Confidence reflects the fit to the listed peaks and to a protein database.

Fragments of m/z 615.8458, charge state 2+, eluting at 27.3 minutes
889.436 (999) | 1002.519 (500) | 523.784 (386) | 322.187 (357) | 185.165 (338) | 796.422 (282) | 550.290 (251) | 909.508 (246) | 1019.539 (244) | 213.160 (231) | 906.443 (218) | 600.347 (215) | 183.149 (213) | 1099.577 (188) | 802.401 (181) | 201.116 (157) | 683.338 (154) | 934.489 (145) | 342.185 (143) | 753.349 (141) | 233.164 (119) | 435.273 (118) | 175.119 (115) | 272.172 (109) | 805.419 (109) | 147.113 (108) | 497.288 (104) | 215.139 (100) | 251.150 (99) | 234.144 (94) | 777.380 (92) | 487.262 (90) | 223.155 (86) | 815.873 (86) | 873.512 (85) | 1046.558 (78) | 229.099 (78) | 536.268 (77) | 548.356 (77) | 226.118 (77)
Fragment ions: {"y1": 147.113, "y5": 536.268, "y6": 683.338, "y7": 796.422, "y8": 909.508, "y9": 1046.558, "y9++": 523.784, "b3": 322.187, "b4": 435.273, "b5": 548.356, "y10-H2O": 1099.577}
Candidates, best first: {"LAHLLFTSSNK": 0.99}
Modifications: none | Elemental formula: C56H91N15O16 | Calculated monoisotopic mass: 1229.6768 Da | Mass error: +0.2 ppm | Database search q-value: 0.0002 | Observed mass: 1229.677 Da | Residues whose order the peaks leave open: L1-A2, T7-N10

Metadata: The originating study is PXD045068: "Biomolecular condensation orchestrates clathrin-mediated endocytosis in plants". The sample was sourced from Arabidopsis thaliana. Sample conditions: strain: PSB-D; material: cell suspension culture. enzyme=trypsin. Spectra were acquired on Q Exactive.